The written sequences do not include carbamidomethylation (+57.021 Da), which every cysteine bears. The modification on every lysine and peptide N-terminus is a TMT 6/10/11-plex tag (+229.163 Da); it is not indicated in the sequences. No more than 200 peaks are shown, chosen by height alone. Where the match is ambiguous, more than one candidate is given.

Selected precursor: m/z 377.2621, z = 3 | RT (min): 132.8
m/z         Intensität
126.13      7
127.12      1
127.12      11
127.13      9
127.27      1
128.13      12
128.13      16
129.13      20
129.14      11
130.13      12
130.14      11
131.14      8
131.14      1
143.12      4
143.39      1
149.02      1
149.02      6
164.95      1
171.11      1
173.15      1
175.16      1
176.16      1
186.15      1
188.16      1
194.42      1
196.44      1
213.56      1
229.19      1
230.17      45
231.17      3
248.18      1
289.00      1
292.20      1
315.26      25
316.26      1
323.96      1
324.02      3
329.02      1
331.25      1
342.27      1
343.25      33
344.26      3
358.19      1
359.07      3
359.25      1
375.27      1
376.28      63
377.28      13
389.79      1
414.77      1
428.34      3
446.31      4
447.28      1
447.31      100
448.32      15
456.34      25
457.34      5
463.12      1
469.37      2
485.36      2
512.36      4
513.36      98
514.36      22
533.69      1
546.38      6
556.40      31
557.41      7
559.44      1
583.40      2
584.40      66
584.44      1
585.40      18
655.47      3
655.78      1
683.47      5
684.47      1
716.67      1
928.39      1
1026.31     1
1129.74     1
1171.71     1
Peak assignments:
y2: 447.31
y3: 546.38
b1: 343.25
b2: 456.34
b3: 513.36
b4: 584.40
b5: 683.47
y1-NH3: 359.25
a1: 315.26
a2: 428.34
a3: 485.36
a4: 556.40
a5: 655.47
internal-LG-CO: 143.12
internal-LG: 171.11
intact tag: 230.17
tag reporter: 126.13
tag reporter: 127.12
tag reporter: 127.12
tag reporter: 127.13
tag reporter: 128.13
tag reporter: 128.13
tag reporter: 129.13
tag reporter: 129.14
tag reporter: 130.13
tag reporter: 130.14
tag reporter: 131.14
tag reporter: 131.14
intact tag isotope: 231.17
a1 isotope: 316.26
b1 isotope: 344.26
y2 isotope: 448.32
b2 isotope: 457.34
b3 isotope: 514.36
a4 isotope: 557.41
b4 isotope: 585.40
b5 isotope: 684.47
Match: ILGAVAK (0.75); or IIGAVAK (0.15)
I/L variants: identical fragment masses.

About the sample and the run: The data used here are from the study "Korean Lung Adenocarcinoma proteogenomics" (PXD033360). The sample originates from Homo sapiens. Recorded for this sample: material: lung tissue; clinical group: never-smoker lung adenocarcinoma without EGFR or ALK alteration; extract: tryptic peptides, high-pH reversed-phase fraction, global proteome; fraction: 4. Protein cleavage by trypsin. The spectra come from Q Exactive, and fragmentation was by HCD.